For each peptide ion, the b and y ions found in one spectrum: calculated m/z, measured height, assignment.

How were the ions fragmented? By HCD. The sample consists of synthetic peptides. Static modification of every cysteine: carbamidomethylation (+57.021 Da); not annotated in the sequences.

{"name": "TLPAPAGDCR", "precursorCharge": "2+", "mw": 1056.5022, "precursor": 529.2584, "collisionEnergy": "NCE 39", "peak_list": [[175.119,0.31,"y1"],[215.139,0.18,"b2"],[335.150,0.70,"y2"],[338.148,1.00,"y6^2"],[373.666,0.04,"y7^2"],[422.193,0.03,"y8^2"],[507.198,0.21,"y4"],[578.235,0.33,"y5"],[675.288,0.86,"y6"],[746.325,0.18,"y7"],[843.378,0.41,"y8"]]}

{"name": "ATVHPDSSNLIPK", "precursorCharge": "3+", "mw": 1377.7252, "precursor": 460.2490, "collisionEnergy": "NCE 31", "peak_list": [[147.113,0.18,"y1"],[173.092,0.17,"b2"],[244.166,1.00,"y2"],[357.250,0.12,"y3"],[409.219,0.12,"b4"],[470.334,0.02,"y4"],[485.764,0.07,"y9^2"],[554.293,0.13,"y10^2"],[584.377,0.07,"y5"],[654.351,0.10,"y12^2"],[708.331,0.03,"b7"],[758.441,0.02,"y7"],[795.363,0.03,"b8"],[909.406,0.12,"b9"],[970.520,0.42,"y9"],[1022.490,0.03,"b10"]]}

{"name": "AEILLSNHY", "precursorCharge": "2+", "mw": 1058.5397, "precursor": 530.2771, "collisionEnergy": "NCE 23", "peak_list": [[182.081,0.04,"y1"],[201.087,0.83,"b2"],[314.171,0.80,"b3"],[317.153,0.01,"y5^2"],[319.140,0.05,"y2"],[373.695,0.02,"y6^2"],[427.255,0.48,"b4"],[430.237,0.43,"y7^2"],[433.183,0.10,"y3"],[439.740,0.02,"b8^2"],[494.759,0.03,"y8^2"],[520.215,0.76,"y4"],[540.339,0.20,"b5"],[627.371,0.03,"b6"],[633.299,1.00,"y5"],[741.414,0.01,"b7"],[746.383,0.84,"y6"],[859.467,0.52,"y7"],[878.473,0.02,"b8"],[988.510,0.01,"y8"]]}

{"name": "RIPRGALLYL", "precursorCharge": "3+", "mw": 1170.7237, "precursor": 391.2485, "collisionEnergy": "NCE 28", "peak_list": [[132.102,0.61,"y1"],[262.177,0.05,"b4^2"],[295.165,0.13,"y2"],[326.206,0.20,"b6^2"],[382.748,0.99,"b7^2"],[439.290,1.00,"b8^2"],[520.822,0.20,"b9^2"],[651.405,0.04,"b6"],[764.489,0.11,"b7"],[877.573,0.14,"b8"]]}

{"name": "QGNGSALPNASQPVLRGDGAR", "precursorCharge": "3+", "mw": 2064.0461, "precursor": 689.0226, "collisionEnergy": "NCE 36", "peak_list": [[175.119,0.12,"y1"],[186.087,0.06,"b2"],[300.130,0.02,"b3"],[303.178,0.39,"y3"],[418.204,0.01,"y4"],[470.770,0.04,"y9^2"],[475.226,0.04,"y5"],[534.799,0.02,"y10^2"],[578.315,0.05,"y11^2"],[613.834,0.05,"y12^2"],[628.305,0.01,"b7"],[670.855,0.08,"y13^2"],[719.381,1.00,"y14^2"],[775.924,0.20,"y15^2"],[811.442,0.13,"y16^2"],[854.958,0.06,"y17^2"],[883.469,0.09,"y18^2"],[940.490,0.07,"y19^2"],[969.001,0.04,"y20^2"]]}

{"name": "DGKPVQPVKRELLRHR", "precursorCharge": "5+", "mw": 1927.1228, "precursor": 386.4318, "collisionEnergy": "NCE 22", "peak_list": [[173.056,0.01,"b2"],[175.119,0.04,"y1"],[301.151,0.01,"b3"],[313.169,0.04,"b6^2"],[347.727,0.01,"y5^2"],[369.900,0.01,"y8^3"],[398.203,0.01,"b4"],[402.923,0.01,"y9^3"],[435.274,1.00,"y10^3"],[477.960,0.05,"y11^3"],[497.272,0.09,"b5"],[510.983,0.02,"y12^3"],[543.334,0.07,"y13^3"],[625.330,0.01,"b6"]]}

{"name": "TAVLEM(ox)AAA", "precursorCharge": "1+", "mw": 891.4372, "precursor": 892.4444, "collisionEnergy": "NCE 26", "peak_list": [[161.092,0.02,"y2"],[173.092,0.14,"b2"],[232.129,0.04,"y3"],[272.160,0.68,"b3"],[379.165,0.61,"y4"],[385.245,0.31,"b4"],[508.207,0.33,"y5"],[514.287,0.48,"b5"],[621.291,0.28,"y6"],[661.323,0.62,"b6"],[720.360,0.13,"y7"],[732.360,1.00,"b7"],[803.397,0.61,"b8"]]}

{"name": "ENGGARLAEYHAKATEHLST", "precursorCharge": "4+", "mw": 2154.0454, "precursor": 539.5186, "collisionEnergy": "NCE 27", "peak_list": [[120.066,0.32,"y1"],[207.098,0.14,"y2"],[244.093,0.04,"b2"],[320.182,0.03,"y3"],[365.524,0.02,"y10^3"],[419.879,0.03,"y11^3"],[457.241,0.05,"y4"],[479.254,0.06,"y9^2"],[490.248,0.03,"b14^3"],[531.254,0.46,"b10^2"],[547.783,0.12,"y10^2"],[576.301,0.06,"y15^3"],[599.980,0.08,"y16^3"],[612.631,0.05,"b17^3"],[618.987,0.18,"y17^3"],[629.315,0.19,"y11^2"],[637.994,1.00,"y18^3"],[650.326,0.05,"b18^3"],[676.008,0.15,"y19^3"],[679.336,0.06,"b19^3"],[693.836,0.20,"y12^2"],[729.355,0.12,"y13^2"],[758.368,0.05,"y7"],[886.463,0.04,"y8"],[898.438,0.04,"b9"],[957.500,0.04,"y9"]]}

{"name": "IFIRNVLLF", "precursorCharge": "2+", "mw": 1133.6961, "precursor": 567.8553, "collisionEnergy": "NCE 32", "peak_list": [[166.086,0.54,"y1"],[261.160,0.06,"b2"],[279.170,0.30,"y2"],[372.232,0.10,"b6^2"],[644.388,0.08,"b5"],[743.456,0.46,"b6"],[856.540,1.00,"b7"],[874.551,0.18,"y7"],[969.624,0.26,"b8"]]}

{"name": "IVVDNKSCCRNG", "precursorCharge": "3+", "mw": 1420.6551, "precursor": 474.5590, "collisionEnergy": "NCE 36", "peak_list": [[213.160,0.20,"b2"],[498.211,0.22,"y8^2"],[506.214,0.11,"y4"],[555.724,0.27,"y9^2"],[605.259,0.21,"y10^2"],[666.245,0.33,"y5"],[753.277,1.00,"y6"],[881.372,0.17,"y7"],[995.415,0.15,"y8"],[1110.442,0.18,"y9"]]}